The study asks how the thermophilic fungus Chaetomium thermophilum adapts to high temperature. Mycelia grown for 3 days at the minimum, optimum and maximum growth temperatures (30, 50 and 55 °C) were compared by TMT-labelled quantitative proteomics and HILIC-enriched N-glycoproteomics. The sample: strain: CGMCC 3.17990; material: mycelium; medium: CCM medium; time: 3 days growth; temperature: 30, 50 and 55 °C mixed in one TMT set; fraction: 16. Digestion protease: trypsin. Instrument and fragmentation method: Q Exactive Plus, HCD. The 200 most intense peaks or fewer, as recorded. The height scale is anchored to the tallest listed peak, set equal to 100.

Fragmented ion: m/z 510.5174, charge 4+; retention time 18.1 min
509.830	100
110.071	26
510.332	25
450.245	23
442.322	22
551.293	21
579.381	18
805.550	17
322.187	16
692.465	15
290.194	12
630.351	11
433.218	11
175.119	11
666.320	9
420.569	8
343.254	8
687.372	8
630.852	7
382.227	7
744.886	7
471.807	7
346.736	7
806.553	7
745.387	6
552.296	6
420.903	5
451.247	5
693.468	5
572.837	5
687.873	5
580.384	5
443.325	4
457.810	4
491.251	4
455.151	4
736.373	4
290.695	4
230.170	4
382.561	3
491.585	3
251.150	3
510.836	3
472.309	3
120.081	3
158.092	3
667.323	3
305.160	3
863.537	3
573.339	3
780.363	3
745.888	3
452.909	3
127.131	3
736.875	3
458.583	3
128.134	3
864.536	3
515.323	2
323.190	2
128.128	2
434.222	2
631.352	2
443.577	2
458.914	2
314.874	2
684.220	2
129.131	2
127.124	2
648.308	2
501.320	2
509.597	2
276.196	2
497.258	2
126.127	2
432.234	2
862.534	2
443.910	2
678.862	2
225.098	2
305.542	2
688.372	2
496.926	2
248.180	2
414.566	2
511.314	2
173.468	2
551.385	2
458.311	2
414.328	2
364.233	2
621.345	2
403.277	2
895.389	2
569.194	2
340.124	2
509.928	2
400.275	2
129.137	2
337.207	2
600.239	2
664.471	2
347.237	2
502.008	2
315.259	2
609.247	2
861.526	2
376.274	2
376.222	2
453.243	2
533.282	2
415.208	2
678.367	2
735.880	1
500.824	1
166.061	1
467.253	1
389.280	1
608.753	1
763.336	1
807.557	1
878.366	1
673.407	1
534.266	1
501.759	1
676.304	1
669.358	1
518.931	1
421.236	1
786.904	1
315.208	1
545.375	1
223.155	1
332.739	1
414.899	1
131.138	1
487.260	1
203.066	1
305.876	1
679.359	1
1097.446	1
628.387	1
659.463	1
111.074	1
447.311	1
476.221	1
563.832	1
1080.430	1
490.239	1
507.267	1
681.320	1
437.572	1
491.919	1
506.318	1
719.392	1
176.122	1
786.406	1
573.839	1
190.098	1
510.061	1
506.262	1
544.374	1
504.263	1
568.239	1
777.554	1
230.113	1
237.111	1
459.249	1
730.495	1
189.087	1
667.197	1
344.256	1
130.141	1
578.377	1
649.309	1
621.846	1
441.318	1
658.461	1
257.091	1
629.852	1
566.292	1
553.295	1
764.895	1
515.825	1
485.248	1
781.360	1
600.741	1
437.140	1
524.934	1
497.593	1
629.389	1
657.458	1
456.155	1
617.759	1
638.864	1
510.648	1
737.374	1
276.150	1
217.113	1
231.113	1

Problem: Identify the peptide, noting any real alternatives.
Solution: {"[+229.1629]-LVHLIHSDDNDTQFR": "99%"}

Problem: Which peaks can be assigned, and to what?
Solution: imm H (110.071), imm H M+1 (111.074), imm F (120.081), reporter ion (126.127), reporter ion (127.124), reporter ion (127.131), reporter ion (128.128), reporter ion (128.134), reporter ion (129.131), reporter ion (129.137), reporter ion (130.141), reporter ion (131.138), y1-NH3 (158.092), y1 (175.119), y1 M+1 (176.122), internal SD (203.066), y3-NH3++ (217.113), internal HL-CO (223.155), internal HS (225.098), internal TQ (230.113), cleaved tag (230.170), internal HL (251.150), y4++ (276.150), b3++ (290.194), b3++ M+1 (290.695), y2-NH3 (305.160), b6+++ (314.874), b6+++ M+1 (315.208), a1 (315.259), y2 (322.187), y2 M+1 (323.190), internal HSD (340.124), b1 (343.254), b1 M+1 (344.256), b4++ (346.736), b4++ M+1 (347.237), internal HLI (364.233), b8+++ (382.227), b8+++ M+1 (382.561), b5++ (403.277), a2 (414.328), b9+++ (420.569), b9+++ M+1 (420.903), b9+++ M+2 (421.236), y3-H2O (432.234), y3-NH3 (433.218), y3-NH3 M+1 (434.222), b2 (442.322), b2 M+1 (443.325), y3 (450.245), y3 M+1 (451.247), internal HSDD (455.151), internal HSDD M+1 (456.155), b10+++ (458.583), b10+++ M+1 (458.914), b10+++ M+2 (459.249), b6++ (471.807), b6++ M+1 (472.309), b11+++ (496.926), b11+++ M+1 (497.258), b11+++ M+2 (497.593), precursor-NH3++++ (506.262), b7-H2O++ (506.318), b7++ (515.323), b7++ M+1 (515.825), y4-H2O (533.282), y4-NH3 (534.266), y4 (551.293), a3 (551.385), y4 M+1 (552.296), y4 M+2 (553.295), b8-H2O++ (563.832), b8++ (572.837), b8++ M+1 (573.339), b8++ M+2 (573.839), b3 (579.381), b3 M+1 (580.384), y10-H2O++ (608.753), y10-NH3++ (609.247), y10++ (617.759), b9-H2O++ (621.345), b9-H2O++ M+1 (621.846), b9++ (630.351), b9++ M+1 (630.852), b9++ M+2 (631.352), y5-H2O (648.308), y5-H2O M+1 (649.309), a4 (664.471), y5 (666.320), y5 M+1 (667.323), b10-H2O++ (678.367), b10-NH3++ (678.862), b10-NH3++ M+1 (679.359), b10++ (687.372), b10++ M+1 (687.873), b10++ M+2 (688.372), b4 (692.465), b4 M+1 (693.468), b11-H2O++ (735.880), b11-NH3++ (736.373), b11-NH3++ M+1 (736.875), b11-NH3++ M+2 (737.374), b11++ (744.886), b11++ M+1 (745.387), b11++ M+2 (745.888), y6-NH3 (763.336), a5 (777.554), y6 (780.363), y6 M+1 (781.360), b12-H2O++ (786.406), b12-H2O++ M+1 (786.904), b5 (805.550), b5 M+1 (806.553), b5 M+2 (807.557), y7-NH3 (878.366), y7 (895.389), y9-NH3 (1080.430), y9 (1097.446)

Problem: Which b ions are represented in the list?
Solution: b1, b2, b3, b4, b5, b6, b7, b8, b9, b10 and b11.